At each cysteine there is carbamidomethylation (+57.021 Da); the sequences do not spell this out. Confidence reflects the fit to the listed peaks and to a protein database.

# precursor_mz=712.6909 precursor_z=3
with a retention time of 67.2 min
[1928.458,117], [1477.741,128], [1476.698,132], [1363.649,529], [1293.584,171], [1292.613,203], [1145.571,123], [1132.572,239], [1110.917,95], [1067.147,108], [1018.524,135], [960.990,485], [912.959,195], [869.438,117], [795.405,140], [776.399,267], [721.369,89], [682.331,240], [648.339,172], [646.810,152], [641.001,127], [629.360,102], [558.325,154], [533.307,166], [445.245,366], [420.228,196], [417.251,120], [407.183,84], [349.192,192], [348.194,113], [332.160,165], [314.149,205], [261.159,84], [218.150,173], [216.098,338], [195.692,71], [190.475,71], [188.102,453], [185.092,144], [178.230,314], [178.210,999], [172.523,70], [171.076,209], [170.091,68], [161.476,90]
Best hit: NTPSFLIACNK[GG]QDIAMAK
Est. probability: 99%
Other contenders: none close
PTMs: a diglycine remnant of ubiquitin on K11; Molecular formula: C91H150N26O29S2; Monoisotopic mass: 2135.0503 Da; Precursor mass error: +0.2 ppm; Intensity explained: 57%; Backbone bonds with an ion: 12 of 17; Species: Homo sapiens; Order not shown by the fragments: N1-T2, P3-F5, A17-K18
Marked peaks:
mz,ion
1363.649,y11
960.990,y16^2
188.102,a2
445.245,int. PSFL
216.098,b2
776.399,y7
682.331,y11^2
1132.572,y9
1292.613,y10
420.228,y4
349.192,y3
218.150,y2
648.339,y6
533.307,y5
332.160,y3-NH3
558.325,int. PSFLI
646.810,y10^2
185.092,int. PS
795.405,y13^2
1018.524,y8
348.194,int. SFL
261.159,int. FL

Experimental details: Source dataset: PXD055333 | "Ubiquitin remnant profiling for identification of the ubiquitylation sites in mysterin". Sample origin: Homo sapiens. Recorded for this sample: strain: HEK293T; material: cells; genotype: mysterin RING finger and RZ finger mutant (H4014N/H4509A) overexpression; extract: K-ε-GG ubiquitin remnant peptide enrichment. The digesting enzyme was trypsin. Data were collected with HCD fragmentation on Orbitrap Fusion Lumos.